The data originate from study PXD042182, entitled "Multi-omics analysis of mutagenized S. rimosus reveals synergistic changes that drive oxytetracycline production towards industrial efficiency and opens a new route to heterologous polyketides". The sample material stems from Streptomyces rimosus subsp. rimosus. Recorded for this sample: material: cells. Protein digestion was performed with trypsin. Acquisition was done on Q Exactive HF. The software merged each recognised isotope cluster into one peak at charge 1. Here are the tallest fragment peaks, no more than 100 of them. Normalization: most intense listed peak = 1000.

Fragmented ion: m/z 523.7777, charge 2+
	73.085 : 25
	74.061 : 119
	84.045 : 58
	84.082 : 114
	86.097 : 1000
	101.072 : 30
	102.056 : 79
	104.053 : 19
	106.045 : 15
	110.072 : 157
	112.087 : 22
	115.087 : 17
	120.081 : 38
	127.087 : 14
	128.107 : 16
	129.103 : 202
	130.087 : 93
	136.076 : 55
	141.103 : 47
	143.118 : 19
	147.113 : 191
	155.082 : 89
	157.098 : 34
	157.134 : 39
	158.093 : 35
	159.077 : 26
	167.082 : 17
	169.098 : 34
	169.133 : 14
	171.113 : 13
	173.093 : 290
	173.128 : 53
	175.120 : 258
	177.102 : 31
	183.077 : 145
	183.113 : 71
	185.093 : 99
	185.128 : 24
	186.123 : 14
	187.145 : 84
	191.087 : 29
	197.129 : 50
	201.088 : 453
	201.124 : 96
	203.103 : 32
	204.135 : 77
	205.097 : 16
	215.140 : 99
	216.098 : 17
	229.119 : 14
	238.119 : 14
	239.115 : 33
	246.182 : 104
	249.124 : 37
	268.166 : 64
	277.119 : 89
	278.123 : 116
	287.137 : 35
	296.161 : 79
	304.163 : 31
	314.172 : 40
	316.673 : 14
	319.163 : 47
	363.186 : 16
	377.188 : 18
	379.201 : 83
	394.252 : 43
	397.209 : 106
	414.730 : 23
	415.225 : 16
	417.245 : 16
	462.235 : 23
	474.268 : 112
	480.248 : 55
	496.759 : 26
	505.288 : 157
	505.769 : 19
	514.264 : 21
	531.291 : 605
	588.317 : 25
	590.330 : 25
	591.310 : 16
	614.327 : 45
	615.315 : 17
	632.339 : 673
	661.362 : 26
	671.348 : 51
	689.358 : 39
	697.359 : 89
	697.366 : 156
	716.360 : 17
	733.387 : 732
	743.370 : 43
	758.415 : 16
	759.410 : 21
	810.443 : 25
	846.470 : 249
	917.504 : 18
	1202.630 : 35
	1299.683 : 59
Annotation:
74.061 T immonium
84.045 E-H2O immonium
86.097 L/I immonium
102.056 a1
112.087 R-NH3 immonium
143.118 internal GL-CO
157.134 internal AL-CO
158.093 y1-NH3
159.077 internal TG
171.113 internal GL
173.093 a2
175.120 y1
183.077 b2-H2O
185.093 internal TT-H2O
185.128 internal AL
187.145 internal LT-CO
197.129 internal LT-H2O
201.088 b2
203.103 internal TT
215.140 internal LT
216.098 internal TGG
287.137 y2-NH3
296.161 b3-H2O
304.163 y2
314.172 b3
316.673 y6++
397.209 b4-H2O
414.730 y8-H2O++
417.245 y3
474.268 y4
514.264 y5-NH3
531.291 y5
614.327 y6-H2O
615.315 y6-NH3
632.339 y6
716.360 y7-NH3
733.387 y7
846.470 y8
917.504 y9
Proposed sequence: EALTTGGLER
Assignment confidence: high
PTMs: none
Formula: C43H75N13O17
Backbone bonds with an ion: 9 of 9
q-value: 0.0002
Species: Streptomyces rimosus
Observed mass: 1045.541 Da
Order not shown by the fragments: none